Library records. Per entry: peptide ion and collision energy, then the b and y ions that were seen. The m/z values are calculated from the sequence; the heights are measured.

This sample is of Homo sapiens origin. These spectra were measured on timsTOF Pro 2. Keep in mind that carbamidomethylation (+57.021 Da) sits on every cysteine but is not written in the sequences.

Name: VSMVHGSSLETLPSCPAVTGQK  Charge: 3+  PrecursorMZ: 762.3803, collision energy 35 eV
{332.193, 36} y3
{514.247, 71} b10++
{522.761, 100} y10++
{532.309, 64} y5
{564.771, 94} b11++
{621.313, 68} b12++
{669.840, 75} b13++
{700.399, 54} y7
{785.361, 64} b8
{860.429, 29} y8
{898.445, 45} b9
{947.461, 29} y9
{1027.488, 57} b10
{1044.514, 78} y10
{1128.535, 57} b11
{1241.620, 24} b12

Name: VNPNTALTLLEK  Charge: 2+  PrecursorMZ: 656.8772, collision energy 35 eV
{214.119, 100} b2
{389.239, 100} y3
{597.299, 39} b6
{603.371, 42} y5
{716.455, 57} y6
{787.492, 58} y7
{888.540, 69} y8
{1002.583, 36} y9
{1099.636, 13} y10

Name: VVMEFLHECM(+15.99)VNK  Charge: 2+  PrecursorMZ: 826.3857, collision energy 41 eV
{261.156, 100} y2
{360.224, 62} y3
{459.227, 79} b4
{606.296, 71} b5
{667.290, 86} y5
{719.380, 55} b6
{796.333, 82} y6
{933.392, 40} y7
{1145.512, 81} b9
{1193.544, 67} y9
{1292.547, 23} b10
{1322.587, 27} y10

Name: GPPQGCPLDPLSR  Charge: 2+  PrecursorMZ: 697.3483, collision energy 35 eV
{380.193, 26} b4
{437.214, 18} b5
{472.288, 100} y4
{587.315, 32} y5
{597.245, 43} b6
{797.452, 26} y7
{807.382, 19} b8
{922.409, 18} b9
{957.482, 40} y8
{1014.504, 17} y9
{1142.562, 15} y10
{1239.615, 19} y11

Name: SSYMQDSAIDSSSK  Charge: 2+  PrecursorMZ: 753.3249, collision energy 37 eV
{321.177, 43} y3
{338.135, 68} b3
{408.209, 45} y4
{469.175, 54} b4
{523.236, 50} y5
{597.234, 35} b5
{636.320, 100} y6
{707.357, 42} y7
{794.389, 34} y8
{799.293, 34} b7
{870.330, 41} b8
{909.416, 40} y9
{1037.475, 33} y10
{1168.515, 43} y11
{1185.473, 50} b11
{1331.578, 20} y12